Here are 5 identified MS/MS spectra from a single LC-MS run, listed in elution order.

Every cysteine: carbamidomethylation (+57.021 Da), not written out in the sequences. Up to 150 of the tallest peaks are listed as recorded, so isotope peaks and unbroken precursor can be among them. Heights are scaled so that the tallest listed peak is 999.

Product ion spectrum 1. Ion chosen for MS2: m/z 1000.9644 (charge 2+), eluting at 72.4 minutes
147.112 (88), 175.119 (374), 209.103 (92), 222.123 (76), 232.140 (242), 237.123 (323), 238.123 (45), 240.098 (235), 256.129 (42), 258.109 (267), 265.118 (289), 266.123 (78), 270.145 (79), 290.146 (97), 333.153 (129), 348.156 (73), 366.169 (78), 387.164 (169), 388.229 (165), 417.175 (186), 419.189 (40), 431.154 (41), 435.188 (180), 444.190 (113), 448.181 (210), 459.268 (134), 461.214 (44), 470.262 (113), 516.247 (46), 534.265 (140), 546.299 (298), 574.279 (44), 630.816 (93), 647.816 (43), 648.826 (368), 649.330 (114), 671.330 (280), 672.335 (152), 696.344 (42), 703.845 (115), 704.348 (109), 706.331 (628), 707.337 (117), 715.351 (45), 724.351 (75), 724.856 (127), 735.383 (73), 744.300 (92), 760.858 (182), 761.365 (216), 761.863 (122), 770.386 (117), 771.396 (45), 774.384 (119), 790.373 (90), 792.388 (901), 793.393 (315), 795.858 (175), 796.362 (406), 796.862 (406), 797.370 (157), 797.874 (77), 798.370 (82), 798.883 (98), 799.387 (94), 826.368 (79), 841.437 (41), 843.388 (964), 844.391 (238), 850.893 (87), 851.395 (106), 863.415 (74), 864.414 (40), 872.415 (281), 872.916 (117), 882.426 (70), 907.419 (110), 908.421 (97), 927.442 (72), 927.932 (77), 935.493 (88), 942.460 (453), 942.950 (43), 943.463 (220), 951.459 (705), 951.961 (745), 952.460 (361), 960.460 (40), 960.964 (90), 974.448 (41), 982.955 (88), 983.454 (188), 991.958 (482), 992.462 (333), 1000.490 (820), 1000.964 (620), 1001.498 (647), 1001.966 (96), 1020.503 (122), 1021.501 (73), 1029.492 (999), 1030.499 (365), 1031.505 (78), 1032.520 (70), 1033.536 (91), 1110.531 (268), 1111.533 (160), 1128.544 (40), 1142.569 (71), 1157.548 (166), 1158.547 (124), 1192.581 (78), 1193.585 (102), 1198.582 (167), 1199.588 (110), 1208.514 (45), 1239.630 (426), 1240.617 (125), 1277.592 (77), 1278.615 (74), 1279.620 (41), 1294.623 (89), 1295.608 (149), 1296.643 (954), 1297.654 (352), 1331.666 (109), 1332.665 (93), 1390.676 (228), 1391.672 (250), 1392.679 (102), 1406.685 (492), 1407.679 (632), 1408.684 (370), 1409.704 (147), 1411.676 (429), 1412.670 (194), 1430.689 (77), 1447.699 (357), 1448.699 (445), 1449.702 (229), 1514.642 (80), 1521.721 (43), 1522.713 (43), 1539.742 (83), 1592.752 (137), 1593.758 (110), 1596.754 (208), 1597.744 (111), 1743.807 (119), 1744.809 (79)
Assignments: 175.12 (y1), 232.14 (y2), 388.23 (y4), 459.27 (y5), 546.30 (y6), 706.33 (y7), 843.39 (y8), 942.46 (y9), 1029.49 (y10), 1142.57 (y11), 1239.63 (y12), 1296.64 (y13), 648.83 (y13 2+), 1411.68 (y14), 1539.74 (y15), 1596.75 (y16), 798.88 (y16 2+), 1743.81 (y17), 872.42 (y17 2+), 258.11 (b2), 1295.61 (b12), 826.37 (y8-NH3), 1521.72 (y15-H2O), 761.37 (y15-H2O 2+), 790.37 (y16-NH3 2+), 863.42 (y17-H2O 2+), 927.44 (y18-H2O 2+), 927.93 (y18-NH3 2+), 240.10 (b2-H2O), 387.16 (b3-H2O), 444.19 (b4-H2O), 744.30 (b7-H2O), 1277.59 (b12-H2O), 991.96 (p-H2O 2+), 1000.96 (p 2+), 333.15 (internal QFG), 448.18 (internal FGQD), 461.21 (internal QFGQ), 649.33 (y13 2+ iso1), 707.34 (y7 iso1), 761.86 (y15-H2O 2+ iso1), 799.39 (y16 2+ iso1), 844.39 (y8 iso1), 872.92 (y17 2+ iso1), 943.46 (y9 iso1), 992.46 (p-H2O 2+ iso1), 1030.50 (y10 iso1), 1031.51 (y10 iso2), 1297.65 (y13 iso1), 1412.67 (y14 iso1), 1522.71 (y15-H2O iso1), 1597.74 (y16 iso1), 1744.81 (y17 iso1)
Possible peptides: {"EQFGQDGPISVHCSAGVGR": "high"}

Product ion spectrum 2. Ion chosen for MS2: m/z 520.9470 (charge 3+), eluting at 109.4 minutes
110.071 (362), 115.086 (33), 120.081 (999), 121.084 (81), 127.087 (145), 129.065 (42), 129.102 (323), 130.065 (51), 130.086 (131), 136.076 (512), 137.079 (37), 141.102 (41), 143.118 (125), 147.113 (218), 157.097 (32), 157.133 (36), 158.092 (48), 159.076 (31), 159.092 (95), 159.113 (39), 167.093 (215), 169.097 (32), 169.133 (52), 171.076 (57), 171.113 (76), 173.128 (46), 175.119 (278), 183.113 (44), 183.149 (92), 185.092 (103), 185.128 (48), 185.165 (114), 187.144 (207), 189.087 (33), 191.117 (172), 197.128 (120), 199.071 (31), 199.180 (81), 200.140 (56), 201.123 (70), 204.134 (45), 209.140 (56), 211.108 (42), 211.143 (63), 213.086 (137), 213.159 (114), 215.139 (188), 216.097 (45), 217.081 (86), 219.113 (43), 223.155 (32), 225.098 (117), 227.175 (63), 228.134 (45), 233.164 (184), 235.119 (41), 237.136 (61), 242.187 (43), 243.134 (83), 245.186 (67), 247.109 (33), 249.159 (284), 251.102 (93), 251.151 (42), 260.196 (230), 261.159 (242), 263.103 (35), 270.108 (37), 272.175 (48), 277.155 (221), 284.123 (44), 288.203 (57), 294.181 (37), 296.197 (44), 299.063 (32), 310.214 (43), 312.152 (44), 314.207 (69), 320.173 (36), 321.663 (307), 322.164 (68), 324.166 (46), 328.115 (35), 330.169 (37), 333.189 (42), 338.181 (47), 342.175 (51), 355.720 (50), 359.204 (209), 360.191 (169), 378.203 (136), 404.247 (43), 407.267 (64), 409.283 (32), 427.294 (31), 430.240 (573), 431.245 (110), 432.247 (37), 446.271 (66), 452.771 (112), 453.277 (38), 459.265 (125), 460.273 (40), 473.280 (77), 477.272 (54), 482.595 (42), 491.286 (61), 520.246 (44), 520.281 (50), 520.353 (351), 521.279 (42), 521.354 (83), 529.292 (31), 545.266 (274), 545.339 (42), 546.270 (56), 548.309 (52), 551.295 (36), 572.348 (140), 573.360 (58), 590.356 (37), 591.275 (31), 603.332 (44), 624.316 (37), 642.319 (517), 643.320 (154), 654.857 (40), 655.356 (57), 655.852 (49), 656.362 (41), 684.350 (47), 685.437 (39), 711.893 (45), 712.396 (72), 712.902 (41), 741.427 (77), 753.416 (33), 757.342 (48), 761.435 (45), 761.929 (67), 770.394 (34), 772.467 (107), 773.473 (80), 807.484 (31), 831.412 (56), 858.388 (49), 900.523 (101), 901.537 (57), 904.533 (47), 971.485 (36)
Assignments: 175.12 (y1), 359.20 (y3), 430.24 (y4), 545.27 (y5), 642.32 (y6), 321.66 (y6 2+), 757.34 (y7), 858.39 (y8), 971.49 (y9), 277.16 (b2), 378.20 (b3), 491.29 (b4), 590.36 (b5), 158.09 (y1-NH3), 342.18 (y3-NH3), 360.19 (b3-H2O), 473.28 (b4-H2O), 572.35 (b5-H2O), 249.16 (a2), 284.12 (internal PDA), 296.20 (internal TLV-H2O), 314.21 (internal TLV), 328.12 (internal DPD), 427.29 (internal TLVL), 477.27 (internal YTLV), 136.08 (immonium Y), 137.08 (immonium Y iso1), 322.16 (y6 2+ iso1), 431.25 (y4 iso1), 432.25 (y4 iso2), 546.27 (y5 iso1), 643.32 (y6 iso1)
Possible peptides: {"LYTLVLTDPDAPSR": "high"}

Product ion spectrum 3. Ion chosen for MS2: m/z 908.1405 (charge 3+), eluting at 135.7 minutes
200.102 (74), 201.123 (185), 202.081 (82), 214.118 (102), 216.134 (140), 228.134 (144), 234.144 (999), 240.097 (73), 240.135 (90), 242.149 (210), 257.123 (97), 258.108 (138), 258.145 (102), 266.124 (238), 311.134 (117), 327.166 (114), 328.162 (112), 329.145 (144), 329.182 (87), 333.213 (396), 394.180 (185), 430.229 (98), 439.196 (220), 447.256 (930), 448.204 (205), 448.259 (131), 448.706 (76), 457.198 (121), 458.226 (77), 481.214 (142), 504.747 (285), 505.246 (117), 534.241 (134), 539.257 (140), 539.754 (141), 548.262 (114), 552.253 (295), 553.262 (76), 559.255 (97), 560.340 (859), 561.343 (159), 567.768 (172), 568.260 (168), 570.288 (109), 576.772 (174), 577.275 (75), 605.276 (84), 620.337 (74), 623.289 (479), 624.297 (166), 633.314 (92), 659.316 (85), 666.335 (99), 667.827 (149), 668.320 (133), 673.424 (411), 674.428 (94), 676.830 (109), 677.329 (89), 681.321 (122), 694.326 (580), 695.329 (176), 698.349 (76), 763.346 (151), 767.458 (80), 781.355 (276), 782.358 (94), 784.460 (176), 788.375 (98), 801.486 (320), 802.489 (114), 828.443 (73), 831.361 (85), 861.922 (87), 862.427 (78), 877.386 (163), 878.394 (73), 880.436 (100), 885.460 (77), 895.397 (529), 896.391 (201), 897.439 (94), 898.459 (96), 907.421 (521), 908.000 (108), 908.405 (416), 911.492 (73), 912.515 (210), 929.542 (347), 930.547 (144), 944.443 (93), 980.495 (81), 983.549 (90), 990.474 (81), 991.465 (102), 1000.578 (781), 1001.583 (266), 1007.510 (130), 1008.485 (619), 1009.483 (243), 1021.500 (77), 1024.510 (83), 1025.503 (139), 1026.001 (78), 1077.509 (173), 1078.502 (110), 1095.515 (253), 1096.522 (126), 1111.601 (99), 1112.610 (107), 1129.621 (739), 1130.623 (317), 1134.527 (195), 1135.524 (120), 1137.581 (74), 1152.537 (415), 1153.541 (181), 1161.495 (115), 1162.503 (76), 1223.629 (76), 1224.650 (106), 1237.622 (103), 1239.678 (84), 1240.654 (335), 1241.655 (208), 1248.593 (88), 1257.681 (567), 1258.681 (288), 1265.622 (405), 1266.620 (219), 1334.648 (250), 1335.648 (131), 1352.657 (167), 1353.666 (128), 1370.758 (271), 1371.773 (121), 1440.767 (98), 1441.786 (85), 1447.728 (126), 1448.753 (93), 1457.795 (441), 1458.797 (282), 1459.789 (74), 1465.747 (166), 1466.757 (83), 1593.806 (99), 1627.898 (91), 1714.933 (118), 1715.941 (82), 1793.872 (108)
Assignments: 234.14 (y2), 333.21 (y3), 447.26 (y4), 560.34 (y5), 673.42 (y6), 801.49 (y7), 929.54 (y8), 1000.58 (y9), 1129.62 (y10), 1257.68 (y11), 1370.76 (y12), 1457.80 (y13), 1627.90 (y15), 1714.93 (y16), 266.12 (b3), 394.18 (b4), 481.21 (b5), 552.25 (b6), 623.29 (b7), 694.33 (b8), 781.36 (b9), 895.40 (b10), 448.20 (b10 2+), 1008.49 (b11), 504.75 (b11 2+), 1095.52 (b12), 548.26 (b12 2+), 1152.54 (b13), 576.77 (b13 2+), 1265.62 (b14), 633.31 (b14 2+), 1352.66 (b15), 676.83 (b15 2+), 1465.75 (b16), 1593.81 (b17), 861.92 (b18 2+), 1793.87 (b19), 897.44 (b19 2+), 1025.50 (b21 2+), 216.13 (y2-H2O), 430.23 (y4-NH3), 784.46 (y7-NH3), 912.52 (y8-NH3), 983.55 (y9-NH3), 1111.60 (y10-H2O), 1239.68 (y11-H2O), 1240.65 (y11-NH3), 620.34 (y11-H2O 2+), 1440.77 (y13-NH3), 534.24 (b6-H2O), 605.28 (b7-H2O), 763.35 (b9-H2O), 877.39 (b10-H2O), 439.20 (b10-H2O 2+), 990.47 (b11-H2O), 991.47 (b11-NH3), 1077.51 (b12-H2O), 539.26 (b12-H2O 2+), 539.75 (b12-NH3 2+), 1134.53 (b13-H2O), 567.77 (b13-H2O 2+), 568.26 (b13-NH3 2+), 1248.59 (b14-NH3), 1334.65 (b15-H2O), 667.83 (b15-H2O 2+), 668.32 (b15-NH3 2+), 1447.73 (b16-H2O), 666.34 (a8), 980.50 (a11), 1237.62 (a14), 200.10 (internal AQ), 201.12 (internal LS), 202.08 (internal SN), 214.12 (internal NV), 228.13 (internal NL), 240.10 (internal QE-H2O), 240.14 (internal LSG-H2O), 242.15 (internal LQ), 257.12 (internal QQ), 258.11 (internal QE), 258.15 (internal LSG), 311.13 (internal QEA-H2O), 328.16 (internal AQQ), 329.15 (internal QEA), 329.18 (internal SLQ), 458.23 (internal SLQE), 448.26 (y4 iso1), 448.71 (b10 2+ iso1), 505.25 (b11 2+ iso1), 561.34 (y5 iso1), 577.28 (b13 2+ iso1), 624.30 (b7 iso1), 674.43 (y6 iso1), 677.33 (b15 2+ iso1), 695.33 (b8 iso1), 782.36 (b9 iso1), 802.49 (y7 iso1), 862.43 (b18 2+ iso1), 878.39 (b10-H2O iso1), 930.55 (y8 iso1), 1001.58 (y9 iso1), 1009.48 (b11 iso1), 1026.00 (b21 2+ iso1), 1096.52 (b12 iso1), 1112.61 (y10-H2O iso1), 1130.62 (y10 iso1), 1135.52 (b13-H2O iso1), 1153.54 (b13 iso1), 1241.66 (y11-NH3 iso1), 1258.68 (y11 iso1), 1266.62 (b14 iso1), 1335.65 (b15-H2O iso1), 1353.67 (b15 iso1), 1371.77 (y12 iso1), 1458.80 (y13 iso1), 1459.79 (y13 iso2), 1466.76 (b16 iso1), 1715.94 (y16 iso1)
Possible peptides: {"AGHQSAAASNLSGLSLQEAQQILNVSK": "high"}

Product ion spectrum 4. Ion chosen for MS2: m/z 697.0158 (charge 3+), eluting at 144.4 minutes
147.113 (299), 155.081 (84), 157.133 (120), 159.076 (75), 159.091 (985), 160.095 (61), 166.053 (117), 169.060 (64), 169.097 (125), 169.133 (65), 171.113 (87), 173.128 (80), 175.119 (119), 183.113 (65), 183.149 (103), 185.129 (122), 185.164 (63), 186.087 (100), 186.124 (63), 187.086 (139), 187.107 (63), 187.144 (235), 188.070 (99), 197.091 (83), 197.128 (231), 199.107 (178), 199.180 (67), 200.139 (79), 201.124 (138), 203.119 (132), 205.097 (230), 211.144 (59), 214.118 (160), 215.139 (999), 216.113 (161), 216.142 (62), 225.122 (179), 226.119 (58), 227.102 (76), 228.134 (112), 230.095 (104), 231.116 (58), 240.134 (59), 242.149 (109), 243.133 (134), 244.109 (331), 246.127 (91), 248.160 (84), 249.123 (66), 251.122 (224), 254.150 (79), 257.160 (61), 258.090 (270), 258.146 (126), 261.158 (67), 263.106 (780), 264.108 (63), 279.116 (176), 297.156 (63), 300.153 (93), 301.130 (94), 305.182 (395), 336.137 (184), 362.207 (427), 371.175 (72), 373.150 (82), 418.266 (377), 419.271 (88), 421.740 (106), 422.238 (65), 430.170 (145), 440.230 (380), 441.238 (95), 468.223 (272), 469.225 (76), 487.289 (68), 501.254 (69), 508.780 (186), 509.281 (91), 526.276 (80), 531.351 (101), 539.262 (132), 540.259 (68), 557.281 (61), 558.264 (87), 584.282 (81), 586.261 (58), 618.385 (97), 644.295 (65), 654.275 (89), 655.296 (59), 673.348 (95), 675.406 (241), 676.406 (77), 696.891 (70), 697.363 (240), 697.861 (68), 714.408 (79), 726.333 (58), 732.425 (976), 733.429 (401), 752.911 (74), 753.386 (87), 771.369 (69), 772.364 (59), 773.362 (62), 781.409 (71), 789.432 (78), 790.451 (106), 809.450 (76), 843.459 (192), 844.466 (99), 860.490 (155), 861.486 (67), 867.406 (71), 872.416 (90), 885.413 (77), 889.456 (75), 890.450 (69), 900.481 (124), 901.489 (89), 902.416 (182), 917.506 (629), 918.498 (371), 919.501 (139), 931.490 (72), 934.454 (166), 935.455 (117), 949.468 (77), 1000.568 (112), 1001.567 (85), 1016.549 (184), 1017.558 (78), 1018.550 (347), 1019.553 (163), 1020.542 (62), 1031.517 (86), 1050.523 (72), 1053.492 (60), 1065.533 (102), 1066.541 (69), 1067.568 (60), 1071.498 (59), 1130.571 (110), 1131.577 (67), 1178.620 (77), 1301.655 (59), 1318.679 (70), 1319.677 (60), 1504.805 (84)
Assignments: 147.11 (y1), 248.16 (y2), 305.18 (y3), 418.27 (y4), 531.35 (y5), 618.39 (y6), 675.41 (y7), 732.43 (y8), 860.49 (y9), 917.51 (y10), 1018.55 (y11), 1318.68 (y14), 243.13 (b2), 300.15 (b3), 557.28 (b5), 771.37 (b7), 885.41 (b9), 1071.50 (b10), 201.12 (y4-NH3 2+), 714.41 (y8-H2O), 843.46 (y9-NH3), 421.74 (y9-H2O 2+), 900.48 (y10-NH3), 1301.66 (y14-NH3), 225.12 (b2-H2O), 468.22 (b4-H2O), 539.26 (b5-H2O), 867.41 (b9-H2O), 1053.49 (b10-H2O), 215.14 (a2), 159.08 (internal TG), 171.11 (internal IG), 186.09 (internal GQ), 214.12 (internal VGG), 216.11 (internal GW-CO), 240.13 (internal GSI-H2O), 244.11 (internal GW), 258.15 (internal GSI), 301.13 (internal GGW), 373.15 (internal WAD), 430.17 (internal GWAD), 159.09 (immonium W), 160.10 (immonium W iso1), 216.14 (a2 iso1), 419.27 (y4 iso1), 422.24 (y9-H2O 2+ iso1), 469.23 (b4-H2O iso1), 676.41 (y7 iso1), 733.43 (y8 iso1), 844.47 (y9-NH3 iso1), 861.49 (y9 iso1), 901.49 (y10-NH3 iso1), 1019.55 (y11 iso1), 1319.68 (y14 iso1)
Possible peptides: {"EIGWADVGGWTGQGGSILGTK": "high"}

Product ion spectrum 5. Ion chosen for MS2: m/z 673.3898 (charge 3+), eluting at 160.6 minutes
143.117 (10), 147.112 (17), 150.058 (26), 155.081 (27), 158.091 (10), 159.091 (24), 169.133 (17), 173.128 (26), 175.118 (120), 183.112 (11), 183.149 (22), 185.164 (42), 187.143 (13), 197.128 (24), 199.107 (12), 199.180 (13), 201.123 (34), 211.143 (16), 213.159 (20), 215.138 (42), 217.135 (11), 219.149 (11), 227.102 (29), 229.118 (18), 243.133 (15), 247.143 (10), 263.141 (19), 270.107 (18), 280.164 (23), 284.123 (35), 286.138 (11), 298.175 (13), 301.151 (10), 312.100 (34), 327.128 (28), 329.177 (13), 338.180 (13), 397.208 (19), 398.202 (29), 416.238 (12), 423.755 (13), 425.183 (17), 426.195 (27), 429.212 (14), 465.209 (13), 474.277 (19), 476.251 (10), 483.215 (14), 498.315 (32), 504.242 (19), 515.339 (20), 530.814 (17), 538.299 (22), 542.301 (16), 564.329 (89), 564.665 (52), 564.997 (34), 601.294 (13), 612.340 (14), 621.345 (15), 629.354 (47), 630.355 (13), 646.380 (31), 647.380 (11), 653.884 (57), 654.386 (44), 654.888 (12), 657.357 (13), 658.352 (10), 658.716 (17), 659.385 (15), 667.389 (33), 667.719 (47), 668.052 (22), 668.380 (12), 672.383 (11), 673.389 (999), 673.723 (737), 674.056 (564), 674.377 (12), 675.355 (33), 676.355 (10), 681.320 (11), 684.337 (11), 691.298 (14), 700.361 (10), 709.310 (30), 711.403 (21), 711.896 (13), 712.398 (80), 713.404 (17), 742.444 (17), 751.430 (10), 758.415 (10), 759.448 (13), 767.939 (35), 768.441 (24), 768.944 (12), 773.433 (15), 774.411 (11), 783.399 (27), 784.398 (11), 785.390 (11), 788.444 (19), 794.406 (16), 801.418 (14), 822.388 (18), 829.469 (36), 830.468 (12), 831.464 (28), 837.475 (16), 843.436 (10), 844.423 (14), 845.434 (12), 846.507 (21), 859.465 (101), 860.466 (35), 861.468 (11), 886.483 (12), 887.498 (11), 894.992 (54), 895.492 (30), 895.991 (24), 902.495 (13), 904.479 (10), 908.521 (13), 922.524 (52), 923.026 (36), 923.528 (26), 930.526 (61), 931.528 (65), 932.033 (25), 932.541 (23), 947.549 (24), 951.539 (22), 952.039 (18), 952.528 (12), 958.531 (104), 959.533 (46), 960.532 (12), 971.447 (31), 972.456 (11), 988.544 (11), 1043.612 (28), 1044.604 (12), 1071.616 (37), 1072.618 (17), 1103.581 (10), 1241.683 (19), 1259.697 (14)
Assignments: 175.12 (y1), 515.34 (y4), 646.38 (y5), 423.76 (y7 2+), 947.55 (y8), 474.28 (y8 2+), 530.81 (y9 2+), 653.88 (y11 2+), 711.40 (y12 2+), 767.94 (y13 2+), 564.33 (y14 3+), 213.16 (b2), 712.40 (b6), 859.47 (b7), 958.53 (b8), 1071.62 (b9), 1259.70 (b11), 922.52 (b16 2+), 158.09 (y1-NH3), 498.32 (y4-NH3), 629.35 (y5-NH3), 742.44 (y6-NH3), 829.47 (y7-NH3), 837.48 (y14-NH3 2+), 894.99 (y15-NH3 2+), 951.54 (y16-NH3 2+), 1241.68 (b11-H2O), 621.35 (b11-H2O 2+), 185.16 (a2), 831.46 (a7), 667.39 (p-H2O 3+), 667.72 (p-NH3 3+), 673.39 (p 3+), 173.13 (internal SL-CO), 183.11 (internal SL-H2O), 187.14 (internal LT-CO), 197.13 (internal LT-H2O), 201.12 (internal SL), 215.14 (internal LT), 219.15 (internal FV-CO), 229.12 (internal LD), 247.14 (internal FV), 564.67 (y14 3+ iso1), 565.00 (y14 3+ iso2), 630.36 (y5-NH3 iso1), 647.38 (y5 iso1), 654.39 (y11 2+ iso1), 654.89 (y11 2+ iso2), 668.05 (p-NH3 3+ iso1), 668.38 (p-NH3 3+ iso2), 673.72 (p 3+ iso1), 674.06 (p 3+ iso2), 713.40 (b6 iso1), 768.44 (y13 2+ iso1), 768.94 (y13 2+ iso2), 830.47 (y7-NH3 iso1), 860.47 (b7 iso1), 861.47 (b7 iso2), 895.49 (y15-NH3 2+ iso1), 895.99 (y15-NH3 2+ iso2), 923.03 (b16 2+ iso1), 923.53 (b16 2+ iso2), 952.04 (y16-NH3 2+ iso1), 959.53 (b8 iso1), 960.53 (b8 iso2), 1072.62 (b9 iso1)
Possible peptides: {"VLDRLDFVLTSLMALRR": "high"}

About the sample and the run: The sample analysed here came from Mus musculus. The sample: genotype: wild type. Protein cleavage by trypsin. Spectra were acquired by HCD fragmentation; the instrument was Q Exactive Plus.